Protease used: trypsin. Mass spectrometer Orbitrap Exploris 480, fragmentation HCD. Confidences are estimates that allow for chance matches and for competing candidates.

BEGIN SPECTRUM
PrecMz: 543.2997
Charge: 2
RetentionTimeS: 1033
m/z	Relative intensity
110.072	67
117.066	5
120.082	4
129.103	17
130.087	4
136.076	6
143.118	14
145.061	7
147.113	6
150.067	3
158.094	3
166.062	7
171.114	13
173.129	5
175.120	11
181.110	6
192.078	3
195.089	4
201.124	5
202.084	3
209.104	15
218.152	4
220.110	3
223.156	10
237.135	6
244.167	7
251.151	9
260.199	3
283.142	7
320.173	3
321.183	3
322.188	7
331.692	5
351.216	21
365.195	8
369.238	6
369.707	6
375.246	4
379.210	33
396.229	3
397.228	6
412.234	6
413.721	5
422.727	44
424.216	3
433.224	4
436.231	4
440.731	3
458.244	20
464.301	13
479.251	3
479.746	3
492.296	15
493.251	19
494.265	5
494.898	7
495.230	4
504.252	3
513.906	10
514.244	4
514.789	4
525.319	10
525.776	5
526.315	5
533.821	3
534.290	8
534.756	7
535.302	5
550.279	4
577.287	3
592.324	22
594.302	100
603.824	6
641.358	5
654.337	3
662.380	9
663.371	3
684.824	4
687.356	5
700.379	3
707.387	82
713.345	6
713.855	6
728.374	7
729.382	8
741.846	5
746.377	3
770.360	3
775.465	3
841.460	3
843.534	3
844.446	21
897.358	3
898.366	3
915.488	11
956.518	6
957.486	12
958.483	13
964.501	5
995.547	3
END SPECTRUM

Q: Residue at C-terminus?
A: Arginine [R].

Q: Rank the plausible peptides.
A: GLAHITGGGFR
ID confidence: very high

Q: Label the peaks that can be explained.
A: {"594.302": "y6", "707.387": "b8", "110.072": "immonium H", "422.727": "y8++", "379.210": "b4", "351.216": "a4", "844.446": "y8", "458.244": "y9++", "493.251": "y5", "492.296": "b5", "209.104": "int. AH", "143.118": "a2", "171.114": "b2", "464.301": "a5", "915.488": "y9", "175.120": "y1", "223.156": "int. HI-CO", "251.151": "int. HI", "534.290": "precursor-H2O++", "322.188": "y2", "181.110": "int. AH-CO", "413.721": "y8-H2O++", "120.082": "immonium F", "514.789": "y10++", "436.231": "y4", "158.094": "y1-NH3"}
Probably co-isolated: VHTRFPPEPNGYLHIGHAK/4 at m/z 543.29, with y1 147.113, y2 218.152, b2 237.135, y4 412.234, y5 525.319, b5 641.358, y6 662.380, y7 775.465, b8 964.501, y9 995.547